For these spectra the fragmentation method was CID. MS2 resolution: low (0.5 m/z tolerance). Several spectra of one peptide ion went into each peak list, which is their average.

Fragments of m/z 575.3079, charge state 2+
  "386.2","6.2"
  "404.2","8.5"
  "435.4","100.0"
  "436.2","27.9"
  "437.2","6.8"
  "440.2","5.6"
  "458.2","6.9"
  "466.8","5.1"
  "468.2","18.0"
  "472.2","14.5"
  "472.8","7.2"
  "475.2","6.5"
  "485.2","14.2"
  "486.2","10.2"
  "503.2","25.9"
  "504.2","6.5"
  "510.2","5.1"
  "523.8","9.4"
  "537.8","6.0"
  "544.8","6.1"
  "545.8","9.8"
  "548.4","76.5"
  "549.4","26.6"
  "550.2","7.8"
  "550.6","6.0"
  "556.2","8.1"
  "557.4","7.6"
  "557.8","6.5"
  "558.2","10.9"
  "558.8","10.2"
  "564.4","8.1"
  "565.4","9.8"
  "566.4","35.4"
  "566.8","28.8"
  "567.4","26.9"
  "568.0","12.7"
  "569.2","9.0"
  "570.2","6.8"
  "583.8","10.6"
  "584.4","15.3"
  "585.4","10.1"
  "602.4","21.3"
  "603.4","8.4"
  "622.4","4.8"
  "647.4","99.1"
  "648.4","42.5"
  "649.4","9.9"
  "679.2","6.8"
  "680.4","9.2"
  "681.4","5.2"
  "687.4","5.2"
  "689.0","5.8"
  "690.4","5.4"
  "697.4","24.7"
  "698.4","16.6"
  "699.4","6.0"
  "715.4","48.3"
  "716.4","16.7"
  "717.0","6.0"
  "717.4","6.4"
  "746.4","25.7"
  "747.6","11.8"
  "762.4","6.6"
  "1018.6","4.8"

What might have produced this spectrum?
MGSQVVIPYR (near certain, 99%)

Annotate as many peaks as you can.
435.4,y3
548.4,y4
647.4,y5
746.4,y6
1018.6,y9
404.2,b4
503.2,b5
602.4,b6
715.4,b7
386.2,b4-H2O
485.2,b5-H2O
584.4,b6-H2O
697.4,b7-H2O
687.4,a7
566.4,prec-H2O++
436.2,y3 isotope
504.2,b5 isotope
549.4,y4 isotope
603.4,b6 isotope
648.4,y5 isotope
716.4,b7 isotope
747.6,y6 isotope

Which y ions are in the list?
y3, y4, y5, y6 and y9.